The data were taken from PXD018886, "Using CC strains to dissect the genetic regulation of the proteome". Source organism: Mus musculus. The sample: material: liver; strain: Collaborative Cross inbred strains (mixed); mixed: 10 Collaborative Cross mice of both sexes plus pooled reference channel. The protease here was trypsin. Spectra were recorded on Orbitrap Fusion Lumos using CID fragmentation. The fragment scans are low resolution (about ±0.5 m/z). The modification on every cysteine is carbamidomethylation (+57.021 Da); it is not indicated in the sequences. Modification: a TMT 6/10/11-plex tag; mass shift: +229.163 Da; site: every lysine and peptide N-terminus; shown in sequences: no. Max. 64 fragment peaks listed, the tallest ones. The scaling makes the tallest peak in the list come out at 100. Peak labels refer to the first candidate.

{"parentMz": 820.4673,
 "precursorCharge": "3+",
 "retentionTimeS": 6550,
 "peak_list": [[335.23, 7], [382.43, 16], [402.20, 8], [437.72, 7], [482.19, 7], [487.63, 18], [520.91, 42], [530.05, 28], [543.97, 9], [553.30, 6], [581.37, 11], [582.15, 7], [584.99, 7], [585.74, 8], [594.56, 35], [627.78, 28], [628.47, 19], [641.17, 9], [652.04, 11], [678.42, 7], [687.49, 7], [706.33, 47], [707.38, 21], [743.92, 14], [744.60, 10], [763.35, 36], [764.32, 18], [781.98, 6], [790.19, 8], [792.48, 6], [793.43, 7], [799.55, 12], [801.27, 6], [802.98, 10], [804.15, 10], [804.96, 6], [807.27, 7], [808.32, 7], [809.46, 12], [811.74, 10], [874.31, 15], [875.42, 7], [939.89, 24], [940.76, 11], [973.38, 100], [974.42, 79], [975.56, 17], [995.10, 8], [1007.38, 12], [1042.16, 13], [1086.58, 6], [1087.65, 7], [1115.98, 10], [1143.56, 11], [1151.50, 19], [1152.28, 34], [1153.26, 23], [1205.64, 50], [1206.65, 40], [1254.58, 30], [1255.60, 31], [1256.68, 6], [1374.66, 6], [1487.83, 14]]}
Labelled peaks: y7 = 763.35 | y7(2+) = 382.43 | y9 +PI = 973.38 | y10 +L = 1086.58 | y10(2+) = 543.97 | y12 +PA = 1254.58 | y12(2+) = 627.78 | y15(2+) +TTE = 793.43 | b4 = 706.33 | b6 +PA = 874.31 | b9 +TTE = 1205.64 | b10(2+) +P = 652.04 | b11(2+) +A = 687.49 | b12(2+) +L = 743.92 | b13(2+) +P = 792.48 | b20(2+) = 1143.56 | b4 isotope = 707.38 | y7 isotope = 764.32 | b6 isotope = 875.42 | y9 isotope = 974.42 | b9 isotope = 1206.65
Candidate: LSYLPATTEPALPIPGHSLPR - 0.90
Modified residues: only the fixed ones
Chemical formula: C111[13C]4H184N27[15N]O31
Monoisotopic mass: 2458.3787 Da
Precursor mass error: +0.6 ppm
Share of listed intensity explained: 50%
Bonds covered: 9 of 20
Organism: Mus musculus
Precursor neutral mass: 2458.380 Da